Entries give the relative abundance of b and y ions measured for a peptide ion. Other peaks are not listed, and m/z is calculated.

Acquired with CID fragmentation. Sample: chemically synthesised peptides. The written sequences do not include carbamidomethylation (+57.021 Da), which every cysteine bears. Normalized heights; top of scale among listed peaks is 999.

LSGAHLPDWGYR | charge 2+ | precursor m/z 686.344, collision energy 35
201.1234 1 b2
258.1448 4 b3
290.1661 1 b6++
329.1819 8 b4
338.1823 3 y2
395.2037 19 y3
396.2060 3 b8++
397.1850 5 y6++
453.7271 3 y7++
466.2408 175 b5
489.2456 1 b9++
517.7563 1 b10++
522.2565 148 y8++
557.7751 20 y9++
579.3250 519 b6
581.2831 669 y4
586.2858 109 y10++
599.2880 10 b11++
629.8018 90 y11++
676.3777 25 b7
696.3100 19 y5
791.4046 355 b8
793.3628 999 y6
906.4468 294 y7
977.4839 17 b9
1034.5054 9 b10
1043.5057 98 y8
1114.5428 6 y9
1171.5643 11 y10
1197.5687 17 b11
1258.5963 2 y11

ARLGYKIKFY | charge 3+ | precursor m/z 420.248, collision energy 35
171.1184 5 b3++
182.0812 423 y1
228.1455 61 b2
229.1259 7 y3++
281.1608 11 b5++
285.6679 171 y4++
329.1496 319 y2
341.2296 181 b3
345.2083 98 b6++
349.7154 150 y5++
398.2510 213 b4
401.7503 182 b7++
431.2471 45 y6++
457.2445 296 y3
459.7578 24 y7++
465.7978 538 b8++
516.2999 105 y8++
539.3320 551 b9++
561.3143 999 b5
570.3286 632 y4
594.3504 5 y9++
689.4093 233 b6
698.4236 108 y5
802.4934 157 b7
861.4869 4 y6
918.5084 1 y7
930.5883 2 b8
1031.5924 1 y8

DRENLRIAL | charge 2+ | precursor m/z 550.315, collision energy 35
203.1390 15 y2
258.1141 3 b4++
272.1353 14 b2
293.2078 1 y5++
314.6561 4 b5++
316.2231 4 y3
350.2292 1 y6++
392.7067 89 b6++
401.1779 22 b3
449.2487 18 b7++
472.3242 21 y4
484.7672 173 b8++
492.8011 999 y8++
515.2208 20 b4
585.4083 21 y5
628.3049 17 b5
699.4512 41 y6
784.4060 2 b6
828.4938 51 y7
897.4901 1 b7
968.5272 8 b8
984.5949 1 y8

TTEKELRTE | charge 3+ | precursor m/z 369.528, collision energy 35
148.0604 39 y1
203.1026 166 b2
203.1082 166 y3++
230.6237 8 b4++
249.1081 28 y2
259.6503 8 y4++
295.1450 74 b5++
324.1716 16 y5++
332.1452 16 b3
351.6871 132 b6++
388.2191 59 y6++
405.2092 49 y3
429.7376 56 b7++
452.7404 999 y7++
460.2402 16 b4
480.2614 89 b8++
503.2642 697 y8++
518.2933 54 y4
589.2828 7 b5
647.3359 17 y5
775.4308 3 y6

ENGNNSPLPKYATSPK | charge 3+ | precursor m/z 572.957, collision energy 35
166.1024 1 y3++
244.0928 63 b2
244.1656 63 y2
252.1448 5 y5++
301.1143 12 b3
331.1976 21 y3
397.7240 37 y7++
415.1572 14 b4
432.2453 29 y4
446.2504 372 y8++
502.7924 91 y9++
503.2824 91 y5
526.2620 19 b10++
529.2001 46 b5
551.3188 208 y10++
594.8348 999 y11++
616.2321 54 b6
643.3122 78 b12++
651.8563 358 y12++
666.3457 25 y6
693.8361 15 b13++
708.8777 137 y13++
713.2849 3 b7
737.3521 356 b14++
737.3884 356 y14++
785.8784 17 b15++
794.4099 20 y15++
794.4407 20 y7
826.3690 4 b8
891.4935 13 y8
923.4218 1 b9
1101.6302 12 y10

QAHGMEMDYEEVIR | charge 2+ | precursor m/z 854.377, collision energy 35
288.2030 46 y2
337.1619 12 b3
387.2714 83 y3
393.1571 3 b7++
394.1833 11 b4
450.6706 4 b8++
462.2271 5 y7++
516.3140 180 y4
525.2238 39 b5
532.2022 2 b9++
592.2686 8 y9++
596.7235 9 b10++
645.3566 138 y5
654.2664 77 b6
661.2448 5 b11++
686.2996 4 y11++
754.8290 999 y12++
767.3210 22 b13++
785.3069 75 b7
790.3476 109 y13++
808.4199 642 y6
900.3339 161 b8
923.4469 317 y7
1054.4874 343 y8
1063.3972 31 b9
1183.5299 310 y9
1192.4398 72 b10
1314.5704 40 y10
1321.4824 65 b11
1371.5919 144 y11
1420.5508 39 b12
1508.6509 25 y12
1533.6349 78 b13
1579.6880 1 y13